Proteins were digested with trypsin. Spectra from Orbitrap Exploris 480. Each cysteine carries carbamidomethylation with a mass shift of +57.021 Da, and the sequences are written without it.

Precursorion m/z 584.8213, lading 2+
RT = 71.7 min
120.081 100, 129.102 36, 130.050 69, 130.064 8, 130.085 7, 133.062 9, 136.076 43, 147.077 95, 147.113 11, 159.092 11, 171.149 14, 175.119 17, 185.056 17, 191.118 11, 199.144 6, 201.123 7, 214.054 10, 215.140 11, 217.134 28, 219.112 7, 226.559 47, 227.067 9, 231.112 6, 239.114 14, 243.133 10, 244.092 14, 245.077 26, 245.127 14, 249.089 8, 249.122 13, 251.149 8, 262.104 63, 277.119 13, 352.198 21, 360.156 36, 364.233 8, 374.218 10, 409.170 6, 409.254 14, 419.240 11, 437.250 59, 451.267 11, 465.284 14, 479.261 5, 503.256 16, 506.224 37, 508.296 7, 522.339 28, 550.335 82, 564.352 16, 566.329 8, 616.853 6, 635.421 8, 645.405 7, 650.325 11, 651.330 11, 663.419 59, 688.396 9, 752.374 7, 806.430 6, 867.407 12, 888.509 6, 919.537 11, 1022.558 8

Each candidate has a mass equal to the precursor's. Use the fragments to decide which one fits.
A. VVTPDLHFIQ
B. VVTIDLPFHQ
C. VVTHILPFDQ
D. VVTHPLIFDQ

The answer is C. The counts of b and y ions that match are 3 for A, 3 for B, 9 for C and 6 for D.

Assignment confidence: 0.99
Fragment ions:
- 147.08: y1
- 262.10: y2
- 409.17: y3
- 506.22: y4
- 199.14: b2
- 437.25: b4
- 550.34: b5
- 663.42: b6
- 1022.56: b9
- 130.05: y1-NH3
- 244.09: y2-H2O
- 245.08: y2-NH3
- 419.24: b4-H2O
- 645.41: b6-H2O
- 171.15: a2
- 409.25: a4
- 522.34: a5
- 635.42: a6
- 201.12: VT internal
- 217.13: PF-CO internal
- 239.11: TH internal
- 245.13: PF internal
- 251.15: HI internal
- 352.20: THI internal
- 360.16: PFD internal
- 364.23: HIL internal
- 451.27: VTHI internal
- 465.28: THIL internal
- 120.08: imm F